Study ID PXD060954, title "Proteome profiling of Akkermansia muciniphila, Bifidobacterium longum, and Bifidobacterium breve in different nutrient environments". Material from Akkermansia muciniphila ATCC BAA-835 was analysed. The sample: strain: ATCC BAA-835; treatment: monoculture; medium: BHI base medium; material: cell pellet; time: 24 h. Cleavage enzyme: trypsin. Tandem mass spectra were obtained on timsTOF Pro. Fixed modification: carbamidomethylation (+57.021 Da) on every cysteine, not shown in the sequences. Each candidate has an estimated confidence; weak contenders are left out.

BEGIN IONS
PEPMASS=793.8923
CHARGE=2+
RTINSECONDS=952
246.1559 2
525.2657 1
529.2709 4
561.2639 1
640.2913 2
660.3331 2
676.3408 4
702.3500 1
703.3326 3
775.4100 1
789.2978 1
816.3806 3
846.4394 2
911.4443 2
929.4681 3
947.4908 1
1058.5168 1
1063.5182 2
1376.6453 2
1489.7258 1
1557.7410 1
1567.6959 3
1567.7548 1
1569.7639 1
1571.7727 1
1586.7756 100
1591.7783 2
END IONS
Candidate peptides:
* PLAGGEDTAVFPADAR: confident, 99%
Elemental formula: C69H107N19O24 | Calculated monoisotopic mass: 1585.7736 Da | Mass error: -2.3 ppm | Matched intensity: 82% | Observed mass: 1585.770 Da
Ion assignments:
m/z 246.16: y2
m/z 529.27: y5
m/z 676.34: y6
m/z 775.41: y7
m/z 846.44: y8
m/z 947.49: y9
m/z 1376.65: y14
m/z 1489.73: y15
m/z 525.27: b6
m/z 640.29: b7
m/z 911.44: b10
m/z 1058.52: b11
m/z 1586.78: precursor